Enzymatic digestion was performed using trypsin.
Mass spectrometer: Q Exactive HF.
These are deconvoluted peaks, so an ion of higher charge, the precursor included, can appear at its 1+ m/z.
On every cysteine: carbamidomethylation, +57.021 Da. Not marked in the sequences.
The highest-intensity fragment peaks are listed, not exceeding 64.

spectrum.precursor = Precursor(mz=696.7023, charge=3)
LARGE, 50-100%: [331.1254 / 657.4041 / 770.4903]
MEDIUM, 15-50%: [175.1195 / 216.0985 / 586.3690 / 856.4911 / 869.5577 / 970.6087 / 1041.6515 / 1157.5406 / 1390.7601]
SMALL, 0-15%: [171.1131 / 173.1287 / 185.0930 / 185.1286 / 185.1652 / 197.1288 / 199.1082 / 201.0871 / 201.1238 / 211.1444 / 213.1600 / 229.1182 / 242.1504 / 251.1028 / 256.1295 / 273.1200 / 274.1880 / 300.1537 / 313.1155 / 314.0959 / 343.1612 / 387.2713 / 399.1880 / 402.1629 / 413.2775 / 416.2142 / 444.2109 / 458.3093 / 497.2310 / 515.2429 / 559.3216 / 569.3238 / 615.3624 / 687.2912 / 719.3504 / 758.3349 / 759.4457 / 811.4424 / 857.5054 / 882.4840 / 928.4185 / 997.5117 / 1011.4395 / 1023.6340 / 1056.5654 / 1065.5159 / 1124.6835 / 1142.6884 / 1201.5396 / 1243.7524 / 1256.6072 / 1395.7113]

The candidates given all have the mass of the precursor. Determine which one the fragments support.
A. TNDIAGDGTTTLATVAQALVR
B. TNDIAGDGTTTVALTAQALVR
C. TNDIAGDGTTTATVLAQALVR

Candidate C: TNDIAGDGTTTATVLAQALVR.

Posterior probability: 0.99
Ion assignments: 175.1195: y1, 274.1880: y2, 387.2713: y3, 458.3093: y4, 586.3690: y5, 657.4041: y6, 770.4903: y7, 869.5577: y8, 970.6087: y9, 1041.6515: y10, 1142.6884: y11, 1243.7524: y12, 216.0985: b2, 331.1254: b3, 444.2109: b4, 515.2429: b5, 687.2912: b7, 1023.6340: y10-H2O, 1124.6835: y11-H2O, 313.1155: b3-H2O, 314.0959: b3-NH3, 497.2310: b5-H2O, 1201.5396: b13-H2O, 416.2142: a4, 173.1287: TV-CO internal, 185.1286: IA internal, 185.1652: VL-CO internal, 201.1238: TV internal, 213.1600: VL internal, 229.1182: DI internal, 242.1504: IAG internal, 300.1537: DIA internal, 343.1612: NDI internal